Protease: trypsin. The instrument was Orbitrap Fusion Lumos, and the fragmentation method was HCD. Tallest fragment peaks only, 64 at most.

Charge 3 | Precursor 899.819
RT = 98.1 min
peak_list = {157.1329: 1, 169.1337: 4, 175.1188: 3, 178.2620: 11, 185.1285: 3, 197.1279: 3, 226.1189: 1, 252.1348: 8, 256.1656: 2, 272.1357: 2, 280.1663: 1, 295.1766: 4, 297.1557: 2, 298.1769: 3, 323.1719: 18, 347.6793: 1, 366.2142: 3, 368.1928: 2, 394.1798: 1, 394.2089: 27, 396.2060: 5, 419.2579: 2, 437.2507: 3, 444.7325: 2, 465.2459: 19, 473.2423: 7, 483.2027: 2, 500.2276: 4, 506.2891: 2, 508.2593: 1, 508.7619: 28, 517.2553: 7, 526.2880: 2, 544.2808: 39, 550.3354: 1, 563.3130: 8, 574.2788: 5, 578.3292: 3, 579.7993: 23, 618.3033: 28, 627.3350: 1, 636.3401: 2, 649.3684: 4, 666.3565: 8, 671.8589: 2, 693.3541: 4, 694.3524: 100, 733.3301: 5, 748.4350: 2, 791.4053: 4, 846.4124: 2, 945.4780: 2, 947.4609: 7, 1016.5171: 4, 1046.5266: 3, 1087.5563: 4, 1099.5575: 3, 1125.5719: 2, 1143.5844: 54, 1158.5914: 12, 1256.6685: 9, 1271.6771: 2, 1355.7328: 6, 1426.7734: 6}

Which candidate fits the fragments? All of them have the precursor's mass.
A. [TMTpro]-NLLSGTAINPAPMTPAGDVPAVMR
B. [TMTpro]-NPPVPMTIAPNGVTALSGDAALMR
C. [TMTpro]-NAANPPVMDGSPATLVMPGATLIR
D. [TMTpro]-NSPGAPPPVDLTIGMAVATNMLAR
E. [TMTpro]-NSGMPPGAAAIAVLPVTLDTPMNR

E - [TMTpro]-NSGMPPGAAAIAVLPVTLDTPMNR. Matched fragment ions of the b and y series: 3 for A, 2 for B, 2 for C, 3 for D and 21 for E.

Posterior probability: 99%
Marked peaks:
m/z 157.1329: internal AI-CO
m/z 169.1337: internal PV-CO
m/z 175.1188: y1+
m/z 185.1285: internal AI
m/z 197.1279: internal PV
m/z 226.1189: internal PGA
m/z 252.1348: internal PPG
m/z 256.1656: internal AAI
m/z 272.1357: y2-NH3+
m/z 280.1663: internal PVT-H2O
m/z 297.1557: internal PGAA
m/z 298.1769: internal PVT
m/z 323.1719: internal PPGA
m/z 368.1928: internal PGAAA
m/z 394.2089: internal PPGAA
m/z 419.2579: b1+
m/z 465.2459: internal PPGAAA
m/z 500.2276: y4-NH3+
m/z 506.2891: b2+
m/z 517.2553: y4+
m/z 526.2880: internal PVTLD
m/z 563.3130: b3+
m/z 618.3033: y5+
m/z 627.3350: internal PVTLDT
m/z 666.3565: a4+
m/z 694.3524: b4+
m/z 733.3301: y6+
m/z 791.4053: b5+
m/z 846.4124: y7+
m/z 945.4780: b7+
m/z 947.4609: y8+
m/z 1016.5171: b8+
m/z 1046.5266: y9+
m/z 1087.5563: b9+
m/z 1125.5719: y10-H2O+
m/z 1143.5844: y10+
m/z 1158.5914: b10+
m/z 1256.6685: y11+
m/z 1271.6771: b11+
m/z 1355.7328: y12+
m/z 1426.7734: y13+